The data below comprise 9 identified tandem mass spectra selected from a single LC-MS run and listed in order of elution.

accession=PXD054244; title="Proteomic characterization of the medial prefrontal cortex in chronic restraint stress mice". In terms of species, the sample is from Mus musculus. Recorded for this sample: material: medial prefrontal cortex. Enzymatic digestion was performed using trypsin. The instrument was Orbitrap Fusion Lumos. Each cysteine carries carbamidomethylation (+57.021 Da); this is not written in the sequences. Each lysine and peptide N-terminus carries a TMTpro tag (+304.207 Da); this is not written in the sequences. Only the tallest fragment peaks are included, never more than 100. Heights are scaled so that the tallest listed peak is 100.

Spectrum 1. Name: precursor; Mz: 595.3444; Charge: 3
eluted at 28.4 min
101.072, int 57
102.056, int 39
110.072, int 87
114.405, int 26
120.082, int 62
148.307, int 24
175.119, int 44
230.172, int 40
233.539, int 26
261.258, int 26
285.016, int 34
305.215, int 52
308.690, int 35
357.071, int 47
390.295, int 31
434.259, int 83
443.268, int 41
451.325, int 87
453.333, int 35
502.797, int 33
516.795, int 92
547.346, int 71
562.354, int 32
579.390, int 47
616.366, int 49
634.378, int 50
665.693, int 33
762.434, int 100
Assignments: {"451.33": "y1+", "579.39": "y2+", "434.26": "b1+", "547.35": "b2+", "634.38": "b3+", "762.43": "b4+", "562.35": "y2-NH3+", "502.80": "y6-H2O++", "616.37": "b3-H2O+", "101.07": "Q immonium", "102.06": "E immonium", "305.22": "tag ion"}
Hits: {"ELSQVSQEQK": "secure"}
Calculated mass: 1782.9973 Da; Matched intensity: 51%; Bond coverage: 6 of 9; Measured neutral mass: 1783.011 Da

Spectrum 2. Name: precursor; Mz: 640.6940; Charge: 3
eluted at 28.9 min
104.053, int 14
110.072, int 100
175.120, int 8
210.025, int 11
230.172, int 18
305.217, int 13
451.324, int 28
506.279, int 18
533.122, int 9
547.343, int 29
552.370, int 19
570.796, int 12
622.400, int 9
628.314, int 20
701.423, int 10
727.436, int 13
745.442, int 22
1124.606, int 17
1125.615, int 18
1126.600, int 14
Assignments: {"451.32": "y1+", "552.37": "y2+", "547.34": "b2+", "745.44": "b4+", "506.28": "b6++", "570.80": "b7++", "628.31": "b8++", "727.44": "b4-H2O+", "110.07": "H immonium", "305.22": "tag ion"}
Hits: {"LEPTHEEDLTK": "secure"}
Calculated mass: 1919.0497 Da; Matched intensity: 68%; Bond coverage: 7 of 10; Measured neutral mass: 1919.060 Da

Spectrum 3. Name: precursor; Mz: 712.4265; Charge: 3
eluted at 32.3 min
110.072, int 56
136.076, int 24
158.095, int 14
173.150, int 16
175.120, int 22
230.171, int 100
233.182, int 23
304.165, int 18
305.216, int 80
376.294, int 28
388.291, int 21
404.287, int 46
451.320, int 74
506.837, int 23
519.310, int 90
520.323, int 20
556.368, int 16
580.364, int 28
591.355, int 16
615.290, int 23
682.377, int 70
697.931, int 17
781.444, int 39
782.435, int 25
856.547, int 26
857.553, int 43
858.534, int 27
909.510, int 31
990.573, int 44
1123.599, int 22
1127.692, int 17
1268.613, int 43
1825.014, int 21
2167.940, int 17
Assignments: {"451.32": "y1+", "580.36": "y2+", "506.84": "y3++", "1127.69": "y4+", "404.29": "b1+", "519.31": "b2+", "682.38": "b3+", "781.44": "b4+", "909.51": "b5+", "1123.60": "b7+", "990.57": "b6-H2O+", "376.29": "a1+", "136.08": "Y immonium", "305.22": "tag ion"}
Hits: {"VDYVQVDKEK": "secure"}
Calculated mass: 2134.2456 Da; Matched intensity: 52%; Bond coverage: 9 of 9; Measured neutral mass: 2134.258 Da

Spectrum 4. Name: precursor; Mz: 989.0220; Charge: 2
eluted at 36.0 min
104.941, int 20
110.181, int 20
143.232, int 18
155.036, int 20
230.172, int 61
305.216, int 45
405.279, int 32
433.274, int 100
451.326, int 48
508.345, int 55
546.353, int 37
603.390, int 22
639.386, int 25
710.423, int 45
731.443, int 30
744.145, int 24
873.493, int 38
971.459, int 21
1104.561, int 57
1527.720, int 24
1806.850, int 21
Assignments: {"451.33": "y1+", "508.35": "y2+", "639.39": "y3+", "710.42": "y4+", "873.49": "y5+", "433.27": "b1+", "546.35": "b2+", "603.39": "b3+", "731.44": "b4+", "1104.56": "b7+", "1527.72": "y11-NH3+", "405.28": "a1+", "305.22": "tag ion"}
Hits: {"QLGQEEDYAMGK": "secure"}
Calculated mass: 1976.0170 Da; Matched intensity: 73%; Bond coverage: 9 of 11; Measured neutral mass: 1976.029 Da

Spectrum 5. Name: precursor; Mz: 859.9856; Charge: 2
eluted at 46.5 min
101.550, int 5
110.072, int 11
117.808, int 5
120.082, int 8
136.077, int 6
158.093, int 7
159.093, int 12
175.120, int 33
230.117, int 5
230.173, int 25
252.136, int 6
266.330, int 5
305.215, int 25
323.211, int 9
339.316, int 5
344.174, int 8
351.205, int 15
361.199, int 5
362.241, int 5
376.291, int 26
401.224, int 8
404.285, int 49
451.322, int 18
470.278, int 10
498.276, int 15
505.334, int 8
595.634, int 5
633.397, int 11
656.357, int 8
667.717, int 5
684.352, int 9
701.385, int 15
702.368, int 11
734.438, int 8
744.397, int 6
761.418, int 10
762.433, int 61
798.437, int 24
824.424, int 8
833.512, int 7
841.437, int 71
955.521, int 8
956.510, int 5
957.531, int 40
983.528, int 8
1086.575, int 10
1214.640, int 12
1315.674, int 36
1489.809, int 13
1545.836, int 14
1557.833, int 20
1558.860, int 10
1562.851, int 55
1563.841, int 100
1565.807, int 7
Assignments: {"175.12": "y1+", "361.20": "y2+", "761.42": "y6+", "957.53": "y8+", "1086.58": "y9+", "1214.64": "y10+", "1315.67": "y11+", "404.29": "b1+", "505.33": "b2+", "633.40": "b3+", "762.43": "b4+", "158.09": "y1-NH3+", "344.17": "y2-NH3+", "744.40": "y6-NH3+", "841.44": "y7-NH3+", "376.29": "a1+", "734.44": "a4+", "230.12": "TQ internal", "252.14": "PPG internal", "351.21": "VPPG internal", "498.28": "PPGVF internal", "684.35": "PPGVFW internal", "120.08": "F immonium", "159.09": "W immonium", "305.22": "tag ion"}
Hits: {"VTQEVPPGVFWR": "secure"}
Calculated mass: 1717.9476 Da; Matched intensity: 53%; Bond coverage: 7 of 11; Measured neutral mass: 1717.957 Da

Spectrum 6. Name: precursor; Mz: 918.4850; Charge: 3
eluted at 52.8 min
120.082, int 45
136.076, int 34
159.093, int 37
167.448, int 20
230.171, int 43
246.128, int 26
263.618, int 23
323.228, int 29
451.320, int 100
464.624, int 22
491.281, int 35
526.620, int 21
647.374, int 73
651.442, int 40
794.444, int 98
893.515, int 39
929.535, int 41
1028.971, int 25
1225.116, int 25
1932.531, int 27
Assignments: {"451.32": "y1+", "651.44": "y3+", "929.54": "y5+", "491.28": "b2+", "647.37": "b4+", "794.44": "b5+", "893.52": "b6+", "120.08": "F immonium", "136.08": "Y immonium"}
Hits: {"ADGVFVASGSCLDQLDYSLK": "probable"}
Calculated mass: 2752.4239 Da; Matched intensity: 63%; Bond coverage: 7 of 19; Measured neutral mass: 2752.433 Da

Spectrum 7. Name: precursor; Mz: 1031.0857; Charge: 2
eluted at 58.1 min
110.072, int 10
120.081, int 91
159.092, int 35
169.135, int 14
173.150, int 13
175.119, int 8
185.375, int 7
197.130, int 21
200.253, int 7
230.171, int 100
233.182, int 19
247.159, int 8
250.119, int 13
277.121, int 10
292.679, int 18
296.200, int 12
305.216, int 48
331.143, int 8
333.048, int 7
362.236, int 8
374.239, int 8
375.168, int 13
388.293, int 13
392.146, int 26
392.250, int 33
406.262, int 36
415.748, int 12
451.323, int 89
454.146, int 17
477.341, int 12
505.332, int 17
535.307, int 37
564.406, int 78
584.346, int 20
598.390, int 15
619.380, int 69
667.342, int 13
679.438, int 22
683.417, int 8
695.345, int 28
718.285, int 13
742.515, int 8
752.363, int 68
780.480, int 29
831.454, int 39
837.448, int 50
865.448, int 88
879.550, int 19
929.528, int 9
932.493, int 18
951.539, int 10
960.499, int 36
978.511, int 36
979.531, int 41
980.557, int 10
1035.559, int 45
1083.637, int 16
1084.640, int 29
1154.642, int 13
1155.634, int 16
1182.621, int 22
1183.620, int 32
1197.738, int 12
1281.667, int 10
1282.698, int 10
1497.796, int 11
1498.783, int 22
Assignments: {"451.32": "y1+", "564.41": "y2+", "679.44": "y3+", "780.48": "y4+", "879.55": "y5+", "1083.64": "y7+", "406.26": "b1+", "535.31": "b2+", "695.35": "b3+", "752.36": "b4+", "865.45": "b5+", "978.51": "b6+", "1035.56": "b7+", "1182.62": "b8+", "1281.67": "b9+", "960.50": "b6-H2O+", "667.34": "a3+", "837.45": "a5+", "331.14": "CGL internal", "120.08": "F immonium", "305.22": "tag ion"}
Hits: {"TECGLLGFVTDLK": "secure"}
Calculated mass: 2060.1473 Da; Matched intensity: 50%; Bond coverage: 12 of 12; Measured neutral mass: 2060.157 Da

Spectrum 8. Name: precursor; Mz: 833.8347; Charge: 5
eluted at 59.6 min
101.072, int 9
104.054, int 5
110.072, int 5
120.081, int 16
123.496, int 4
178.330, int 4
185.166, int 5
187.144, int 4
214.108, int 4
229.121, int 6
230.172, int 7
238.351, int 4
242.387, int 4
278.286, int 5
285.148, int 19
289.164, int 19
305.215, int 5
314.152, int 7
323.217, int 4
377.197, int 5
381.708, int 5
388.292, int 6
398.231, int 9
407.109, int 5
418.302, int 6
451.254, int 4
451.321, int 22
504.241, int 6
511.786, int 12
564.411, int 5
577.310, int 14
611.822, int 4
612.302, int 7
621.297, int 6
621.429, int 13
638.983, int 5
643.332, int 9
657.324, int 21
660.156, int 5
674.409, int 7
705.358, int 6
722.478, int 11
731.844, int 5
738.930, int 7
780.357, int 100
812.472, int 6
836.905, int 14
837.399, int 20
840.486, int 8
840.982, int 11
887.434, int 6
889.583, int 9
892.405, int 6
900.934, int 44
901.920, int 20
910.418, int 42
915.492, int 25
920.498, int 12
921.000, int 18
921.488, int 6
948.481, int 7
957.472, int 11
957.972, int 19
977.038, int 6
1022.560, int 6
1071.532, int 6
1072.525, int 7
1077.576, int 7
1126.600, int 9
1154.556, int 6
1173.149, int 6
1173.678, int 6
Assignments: {"289.16": "y2+", "705.36": "y6+", "915.49": "y8+", "674.41": "y9++", "840.49": "y12++", "920.50": "y13++", "977.04": "y14++", "1126.60": "y17++", "381.71": "b4++", "1022.56": "b6+", "511.79": "b6++", "577.31": "b7++", "657.32": "b8++", "780.36": "b10++", "836.91": "b11++", "900.93": "b12++", "957.47": "b13++", "1071.53": "b15++", "892.41": "b12-NH3++", "948.48": "b13-H2O++", "229.12": "DL internal", "407.11": "CMD internal", "101.07": "Q immonium", "104.05": "M immonium", "120.08": "F immonium", "305.22": "tag ion", "837.40": "b11++ M+1", "840.98": "y12++ M+1", "921.00": "y13++ M+1", "957.97": "b13++ M+1"}
Hits: {"RGEDLFMCMDIQLVEALCGFQKPISTLDNR": "secure"}
Calculated mass: 4164.1125 Da; Matched intensity: 58%; Bond coverage: 16 of 29; Measured neutral mass: 4164.137 Da

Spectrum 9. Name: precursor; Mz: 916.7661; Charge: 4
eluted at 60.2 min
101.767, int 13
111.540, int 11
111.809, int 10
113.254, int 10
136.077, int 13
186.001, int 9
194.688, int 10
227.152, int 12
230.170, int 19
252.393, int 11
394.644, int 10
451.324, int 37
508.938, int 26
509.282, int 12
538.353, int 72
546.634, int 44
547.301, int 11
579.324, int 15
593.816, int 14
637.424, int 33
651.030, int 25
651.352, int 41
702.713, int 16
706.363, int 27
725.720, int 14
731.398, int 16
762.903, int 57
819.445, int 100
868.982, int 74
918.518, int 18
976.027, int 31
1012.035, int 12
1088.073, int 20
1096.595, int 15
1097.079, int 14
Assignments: {"451.32": "y1+", "538.35": "y2+", "637.42": "y3+", "706.36": "b9++", "762.90": "b10++", "508.94": "b10+++", "819.45": "b11++", "546.63": "b11+++", "868.98": "b12++", "918.52": "b13++", "976.03": "b14++", "651.03": "b14+++", "1096.60": "b17-H2O++", "136.08": "Y immonium"}
Hits: {"LLCHGHYPEILVVDATSLEVLYSLVSK": "probable"}
Calculated mass: 3663.0243 Da; Matched intensity: 66%; Bond coverage: 9 of 26; Measured neutral mass: 3663.035 Da